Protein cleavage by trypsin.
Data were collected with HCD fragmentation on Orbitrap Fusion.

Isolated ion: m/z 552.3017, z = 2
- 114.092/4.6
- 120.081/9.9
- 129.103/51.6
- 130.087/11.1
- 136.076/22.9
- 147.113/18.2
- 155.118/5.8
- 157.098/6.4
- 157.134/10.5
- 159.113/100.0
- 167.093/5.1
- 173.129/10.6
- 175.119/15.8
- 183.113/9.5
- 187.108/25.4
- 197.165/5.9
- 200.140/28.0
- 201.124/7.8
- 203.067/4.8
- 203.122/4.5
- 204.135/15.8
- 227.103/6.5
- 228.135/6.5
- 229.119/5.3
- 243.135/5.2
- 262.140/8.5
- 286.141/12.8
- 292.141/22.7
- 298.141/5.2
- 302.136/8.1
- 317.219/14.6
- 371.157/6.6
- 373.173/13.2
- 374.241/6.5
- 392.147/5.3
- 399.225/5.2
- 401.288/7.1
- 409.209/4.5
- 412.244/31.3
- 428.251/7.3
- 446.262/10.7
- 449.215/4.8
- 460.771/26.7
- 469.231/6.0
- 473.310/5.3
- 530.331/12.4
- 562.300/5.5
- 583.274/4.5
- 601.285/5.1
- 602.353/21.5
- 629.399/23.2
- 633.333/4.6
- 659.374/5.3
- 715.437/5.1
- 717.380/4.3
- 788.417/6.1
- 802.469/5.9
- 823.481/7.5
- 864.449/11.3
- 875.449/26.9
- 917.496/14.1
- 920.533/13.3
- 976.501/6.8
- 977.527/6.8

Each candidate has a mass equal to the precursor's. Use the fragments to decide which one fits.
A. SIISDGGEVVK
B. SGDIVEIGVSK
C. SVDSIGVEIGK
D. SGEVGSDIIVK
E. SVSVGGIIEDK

The answer is C. In terms of matched b and y ions, the counts are 2 for A, 3 for B, 10 for C, 2 for D and 4 for E.

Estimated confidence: secure
Peak labels: a2 (159.113); y1-18 (129.103); b2 (187.108); y6 (602.353); y1 (147.113); y2 (204.135); y3 (317.219); y9 (917.496); internal DSIG (373.173); internal GVE (286.141); y1-17 (130.087); y4 (446.262); b3 (302.136); y4-18 (428.251); b4-18 (371.157); y8 (802.469); internal IGVE (399.225); y7 (715.437)